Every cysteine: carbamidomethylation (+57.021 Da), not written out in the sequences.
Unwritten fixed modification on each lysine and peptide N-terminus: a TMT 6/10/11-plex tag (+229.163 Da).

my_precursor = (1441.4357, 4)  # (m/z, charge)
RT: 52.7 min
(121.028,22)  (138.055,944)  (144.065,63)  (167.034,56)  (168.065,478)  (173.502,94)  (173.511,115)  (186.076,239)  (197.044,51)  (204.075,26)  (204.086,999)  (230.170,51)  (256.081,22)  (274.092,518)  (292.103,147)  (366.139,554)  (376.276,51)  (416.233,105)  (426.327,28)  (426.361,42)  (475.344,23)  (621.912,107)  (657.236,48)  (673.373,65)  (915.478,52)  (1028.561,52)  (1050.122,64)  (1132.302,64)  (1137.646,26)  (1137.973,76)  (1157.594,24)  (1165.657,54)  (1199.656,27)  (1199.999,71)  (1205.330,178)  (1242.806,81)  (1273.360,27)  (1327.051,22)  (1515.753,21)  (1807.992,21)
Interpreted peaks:
204.086  HexNAc oxonium
138.055  HexNAc fragment oxonium
366.139  HexHexNAc oxonium
274.092  NeuAc-H2O oxonium
168.065  HexNAc-2H2O oxonium
186.076  HexNAc-H2O oxonium
1205.330  Y1(3+)
292.103  NeuAc oxonium
621.912  y7(2+)
416.233  b2
1242.806  y7
1137.973  Y0(3+) isotope
673.373  b5
144.065  HexNAc fragment oxonium
1028.561  b8
915.478  b7
230.170  tag ion
376.276  y1
657.236  HexHexNAcNeuAc oxonium
1137.646  Y0(3+)
1157.594  b9
475.344  y2
1327.051  Y3(3+)
1515.753  b13
Peptide: ADGTVNQIEGEATPVNLTEPAKLEVK plus an N-glycan near 2352 Da; its composition is open
Estimated confidence: high, 90%

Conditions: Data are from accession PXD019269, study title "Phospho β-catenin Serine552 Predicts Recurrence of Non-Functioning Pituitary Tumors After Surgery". This one is from Homo sapiens. Peptides were generated by digestion with trypsin. Precursors were fragmented using HCD; instrument: LTQ Orbitrap.